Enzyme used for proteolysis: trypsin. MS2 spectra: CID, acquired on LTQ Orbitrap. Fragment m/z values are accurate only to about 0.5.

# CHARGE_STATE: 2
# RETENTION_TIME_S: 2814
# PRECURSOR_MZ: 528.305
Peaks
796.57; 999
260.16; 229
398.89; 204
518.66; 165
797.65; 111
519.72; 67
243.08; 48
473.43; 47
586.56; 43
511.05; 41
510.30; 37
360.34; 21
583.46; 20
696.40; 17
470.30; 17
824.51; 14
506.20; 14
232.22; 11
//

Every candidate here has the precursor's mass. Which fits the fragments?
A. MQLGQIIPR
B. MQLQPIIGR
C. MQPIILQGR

Chosen: C (MQPIILQGR). Ion matches (b and y): 3 for A, 5 for B and 11 for C.

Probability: 99%
Labelled peaks: 243.08 = b2-NH3, 260.16 = b2, 360.34 = y3, 398.89 = y7(2+), 470.30 = b4, 473.43 = y4, 583.46 = b5, 586.56 = y5, 696.40 = b6, 796.57 = y7, 797.65 = y7 isotope, 824.51 = b7